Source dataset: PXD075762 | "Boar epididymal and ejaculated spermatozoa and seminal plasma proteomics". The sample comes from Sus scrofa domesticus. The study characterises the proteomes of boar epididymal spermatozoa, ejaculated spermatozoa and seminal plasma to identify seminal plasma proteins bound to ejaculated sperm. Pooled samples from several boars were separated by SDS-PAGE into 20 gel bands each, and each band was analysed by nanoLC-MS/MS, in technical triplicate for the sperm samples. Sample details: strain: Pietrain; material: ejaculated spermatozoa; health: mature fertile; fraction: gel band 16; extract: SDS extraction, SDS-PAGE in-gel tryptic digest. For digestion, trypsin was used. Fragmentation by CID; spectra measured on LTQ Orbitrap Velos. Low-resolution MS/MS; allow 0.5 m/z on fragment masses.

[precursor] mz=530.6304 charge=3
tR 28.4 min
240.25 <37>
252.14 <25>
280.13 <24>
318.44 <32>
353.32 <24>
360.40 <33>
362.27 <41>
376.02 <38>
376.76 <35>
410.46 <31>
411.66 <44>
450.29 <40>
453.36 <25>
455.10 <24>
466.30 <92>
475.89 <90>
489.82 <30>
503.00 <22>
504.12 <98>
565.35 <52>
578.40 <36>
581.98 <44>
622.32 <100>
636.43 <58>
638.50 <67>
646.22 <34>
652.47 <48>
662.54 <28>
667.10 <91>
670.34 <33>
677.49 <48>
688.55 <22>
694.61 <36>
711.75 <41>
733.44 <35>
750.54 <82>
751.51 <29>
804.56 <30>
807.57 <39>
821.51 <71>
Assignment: EK[Carbamidomethyl]LNQVANAVYKR [tentative, 55%] or E[Carbamidomethyl]KLNQVANAVYKR [speculative, 15%] or another sequence or form [speculative, 30%]
Precursor neutral mass: 1588.869 Da
Peaks accounted for for the leading candidate: 376.02 y6++, 466.30 y3, 565.35 y4, 581.98 y10++, 636.43 y5, 638.50 y11++, 670.34 b5, 750.54 y6, 751.51 y6 M+1, 804.56 y7-NH3, 821.51 y7